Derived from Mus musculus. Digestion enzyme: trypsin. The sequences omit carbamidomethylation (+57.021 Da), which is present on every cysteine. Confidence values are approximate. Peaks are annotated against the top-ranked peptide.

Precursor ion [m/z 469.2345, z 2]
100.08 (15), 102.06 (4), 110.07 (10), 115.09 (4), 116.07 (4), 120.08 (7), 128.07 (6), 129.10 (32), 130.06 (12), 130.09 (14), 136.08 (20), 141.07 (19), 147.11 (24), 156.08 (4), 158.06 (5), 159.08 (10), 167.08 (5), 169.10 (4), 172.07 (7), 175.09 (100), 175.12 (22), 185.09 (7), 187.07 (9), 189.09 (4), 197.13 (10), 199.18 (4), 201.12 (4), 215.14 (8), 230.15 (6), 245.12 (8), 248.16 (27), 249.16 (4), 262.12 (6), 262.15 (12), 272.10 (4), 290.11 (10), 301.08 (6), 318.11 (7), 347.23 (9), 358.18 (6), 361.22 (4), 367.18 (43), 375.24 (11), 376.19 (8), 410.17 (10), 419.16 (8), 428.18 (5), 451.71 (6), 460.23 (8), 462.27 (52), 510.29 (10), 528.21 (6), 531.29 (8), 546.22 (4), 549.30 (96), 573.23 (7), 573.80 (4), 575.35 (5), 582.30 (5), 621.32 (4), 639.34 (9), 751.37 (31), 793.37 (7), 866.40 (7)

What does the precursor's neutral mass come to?
The neutral mass is 936.454 Da, from (m/z − 1.00728) × 2.

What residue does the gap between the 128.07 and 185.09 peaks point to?
Between the peaks lies a gap of 57.02, matching glycine (G), for which the residue mass is 57.02.

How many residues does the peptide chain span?
The peptide is 8 residues long.

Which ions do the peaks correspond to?
147.11 (y1 +K) | 248.16 (y2 +T) | 347.23 (y3 +V) | 510.29 (y4 +Y) | 639.34 (y5 +E) | 128.07 (b1 +[Formyl]-V) | 185.09 (b2 +G) | 428.18 (b4 +NE) | 129.10 (y1-H2O) | 130.09 (y1-NH3) | 230.15 (y2-H2O) | 621.32 (y5-H2O) | 793.37 (y7-NH3) | 167.08 (b2-H2O) | 410.17 (b4-H2O) | 573.23 (b5-H2O) | 100.08 (a1) | 460.23 (parent-H2O++) | 102.06 (immonium E) | 136.08 (immonium Y)

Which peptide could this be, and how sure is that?
[Formyl]-VGNEYVTK (prob. 90%)